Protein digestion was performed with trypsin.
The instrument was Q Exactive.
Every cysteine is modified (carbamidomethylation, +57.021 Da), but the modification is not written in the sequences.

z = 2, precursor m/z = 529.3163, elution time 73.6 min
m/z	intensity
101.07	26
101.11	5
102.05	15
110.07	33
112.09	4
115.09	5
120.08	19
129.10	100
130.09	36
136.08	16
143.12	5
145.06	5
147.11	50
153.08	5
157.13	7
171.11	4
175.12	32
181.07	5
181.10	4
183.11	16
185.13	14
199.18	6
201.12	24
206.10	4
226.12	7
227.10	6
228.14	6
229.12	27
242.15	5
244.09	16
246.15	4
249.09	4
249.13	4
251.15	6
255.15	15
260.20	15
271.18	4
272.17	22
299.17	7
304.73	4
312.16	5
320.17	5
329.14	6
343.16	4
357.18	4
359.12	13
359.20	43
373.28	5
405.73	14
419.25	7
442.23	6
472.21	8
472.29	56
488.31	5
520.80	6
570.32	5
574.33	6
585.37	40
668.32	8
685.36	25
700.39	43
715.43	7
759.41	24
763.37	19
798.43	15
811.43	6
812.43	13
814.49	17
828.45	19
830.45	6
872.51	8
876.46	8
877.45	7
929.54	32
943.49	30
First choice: KDVNLDLIK
Est. probability: 99%
Other contenders: n/a
Modifications: none; Molecular formula: C47H84N12O15; Precursor mass error: +0.1 ppm; Share of listed intensity explained: 32%; Order not fixed by the main ion series: N4-L5
Fragment matches: 147.11 is y1 | 260.20 is y2 | 373.28 is y3 | 488.31 is y4 | 715.43 is y6 | 814.49 is y7 | 929.54 is y8 | 570.32 is b5 | 685.36 is b6 | 798.43 is b7 | 129.10 is y1-H2O | 130.09 is y1-NH3 | 226.12 is b2-H2O | 227.10 is b2-NH3 | 668.32 is b6-NH3 | 101.11 is a1 | 520.80 is p-NH3++ | 329.14 is DVN internal | 343.16 is NLD internal | 442.23 is DVNL internal